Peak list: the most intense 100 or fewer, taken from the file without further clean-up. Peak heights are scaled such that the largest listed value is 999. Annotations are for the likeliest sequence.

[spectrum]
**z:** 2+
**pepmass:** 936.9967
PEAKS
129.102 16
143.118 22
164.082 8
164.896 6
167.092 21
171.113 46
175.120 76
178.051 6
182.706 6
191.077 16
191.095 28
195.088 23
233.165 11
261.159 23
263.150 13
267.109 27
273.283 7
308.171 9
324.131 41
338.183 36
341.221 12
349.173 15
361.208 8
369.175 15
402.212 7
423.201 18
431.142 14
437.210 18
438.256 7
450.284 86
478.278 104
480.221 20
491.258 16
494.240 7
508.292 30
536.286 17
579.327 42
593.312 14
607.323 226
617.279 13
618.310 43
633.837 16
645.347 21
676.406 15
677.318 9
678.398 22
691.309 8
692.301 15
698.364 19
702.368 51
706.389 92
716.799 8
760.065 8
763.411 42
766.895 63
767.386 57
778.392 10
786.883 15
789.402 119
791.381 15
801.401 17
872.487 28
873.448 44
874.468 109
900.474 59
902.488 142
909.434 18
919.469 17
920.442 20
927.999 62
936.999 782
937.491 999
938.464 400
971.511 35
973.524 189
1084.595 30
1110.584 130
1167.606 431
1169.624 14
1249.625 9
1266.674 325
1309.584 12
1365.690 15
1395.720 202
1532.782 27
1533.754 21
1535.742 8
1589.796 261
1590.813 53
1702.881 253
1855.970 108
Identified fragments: 175.120 is y1; 338.183 is y2; 508.292 is y4; 645.347 is y5; 702.368 is y6; 789.402 is y7; 902.488 is y8; 973.524 is y9; 1110.584 is y10; 1167.606 is y11; 1266.674 is y12; 633.837 is y12^2; 1395.720 is y13; 698.364 is y13^2; 1532.782 is y14; 766.895 is y14^2; 1589.796 is y15; 1702.881 is y16; 171.113 is b2; 341.221 is b4; 478.278 is b5; 607.323 is b6; 706.389 is b7; 763.411 is b8; 900.474 is b9; 971.511 is b10; 1084.595 is b11; 1365.690 is b14; 491.258 is y4-NH3; 786.883 is y15-NH3^2; 143.118 is a2; 450.284 is a5; 579.327 is a6; 678.398 is a7; 927.999 is precursor-H2O^2; 936.999 is precursor^2; 167.092 is internal-GH-CO; 195.088 is internal-GH; 267.109 is internal-HE; 308.171 is internal-IGH; 324.131 is internal-GHE; 423.201 is internal-GHEV
Best hit: AVIGHEVGHALSGHAVYR
ID confidence: almost certain, 99%
Also possible: none
Theoretical neutral mass: 1871.9755 Da
Explained intensity: 64%
Bonds covered: 15 of 17
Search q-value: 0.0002
Protein match: Peptidase M48 domain-containing protein (SRIMR7_27210, A0ABY3Z8P2)
Residues: 136-153
Precursor neutral mass: 1871.979 Da
Order taken from the database: A1-V2, A15-V16

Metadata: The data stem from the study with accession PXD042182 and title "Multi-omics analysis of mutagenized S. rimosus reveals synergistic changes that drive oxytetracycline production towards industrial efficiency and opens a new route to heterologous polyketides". The sample was taken from Streptomyces rimosus subsp. rimosus. Sample conditions: material: cells. Digested with trypsin. Spectra from Q Exactive HF. Where isotope peaks gave a fragment's charge, it was converted to its singly charged m/z.